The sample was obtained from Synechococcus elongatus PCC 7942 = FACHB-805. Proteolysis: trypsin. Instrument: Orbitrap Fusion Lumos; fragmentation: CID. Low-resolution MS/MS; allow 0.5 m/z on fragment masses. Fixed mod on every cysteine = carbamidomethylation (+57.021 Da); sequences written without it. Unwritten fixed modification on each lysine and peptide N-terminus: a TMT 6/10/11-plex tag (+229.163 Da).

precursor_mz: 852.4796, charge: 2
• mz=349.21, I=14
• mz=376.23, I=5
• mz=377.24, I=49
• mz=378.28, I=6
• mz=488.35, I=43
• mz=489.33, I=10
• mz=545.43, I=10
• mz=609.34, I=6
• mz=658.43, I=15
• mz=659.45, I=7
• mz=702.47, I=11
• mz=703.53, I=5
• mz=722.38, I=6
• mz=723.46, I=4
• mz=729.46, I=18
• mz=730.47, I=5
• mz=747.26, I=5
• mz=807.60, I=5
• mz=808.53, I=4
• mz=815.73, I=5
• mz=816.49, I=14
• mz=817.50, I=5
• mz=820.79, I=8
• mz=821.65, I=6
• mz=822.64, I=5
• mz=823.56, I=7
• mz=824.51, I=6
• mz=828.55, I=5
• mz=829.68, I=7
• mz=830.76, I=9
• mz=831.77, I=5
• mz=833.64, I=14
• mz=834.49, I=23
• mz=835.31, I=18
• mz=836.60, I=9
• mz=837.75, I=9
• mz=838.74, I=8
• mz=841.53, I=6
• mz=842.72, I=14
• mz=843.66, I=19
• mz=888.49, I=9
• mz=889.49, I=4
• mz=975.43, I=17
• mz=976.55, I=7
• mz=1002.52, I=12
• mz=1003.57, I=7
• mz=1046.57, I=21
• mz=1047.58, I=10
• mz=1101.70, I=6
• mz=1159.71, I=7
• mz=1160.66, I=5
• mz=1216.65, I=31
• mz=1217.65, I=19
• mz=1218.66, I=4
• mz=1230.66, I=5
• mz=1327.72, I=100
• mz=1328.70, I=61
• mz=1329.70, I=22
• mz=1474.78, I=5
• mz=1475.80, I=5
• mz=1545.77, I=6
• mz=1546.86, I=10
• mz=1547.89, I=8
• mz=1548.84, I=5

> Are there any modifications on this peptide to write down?
Nope.

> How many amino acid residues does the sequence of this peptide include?
14 residues long.

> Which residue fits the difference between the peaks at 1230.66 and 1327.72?
The gap equals 97.06 and corresponds to proline (P), which has a residue mass of 97.05.

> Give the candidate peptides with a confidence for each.
FPALASGEVDLLSR 99%

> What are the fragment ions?
y4	488.35
y6	702.47
y8	888.49
y9	975.43
y10	1046.57
y11	1159.71
y12	1230.66
y13	1327.72
b1	377.24
b3	545.43
b4	658.43
b5	729.46
b6	816.49
b8	1002.52
b9	1101.70
b10	1216.65
a1	349.21
precursor-H2O 2+	843.66
b1 isotope	378.28
y4 isotope	489.33
b4 isotope	659.45
y6 isotope	703.53
b5 isotope	730.47
b6 isotope	817.50
y8 isotope	889.49
y9 isotope	976.55
b8 isotope	1003.57
y10 isotope	1047.58
y11 isotope	1160.66
b10 isotope	1217.65
y13 isotope	1328.70

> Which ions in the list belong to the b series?
b1, b3, b4, b5, b6, b8, b9 and b10.

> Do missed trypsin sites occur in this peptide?
Zero missed sites.

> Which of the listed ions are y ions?
y4, y6, y8, y9, y10, y11, y12 and y13.

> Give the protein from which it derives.
Extracellular solute-binding protein, family 3 (Synpcc7942_0246, Q31RP1), residues 107 to 120.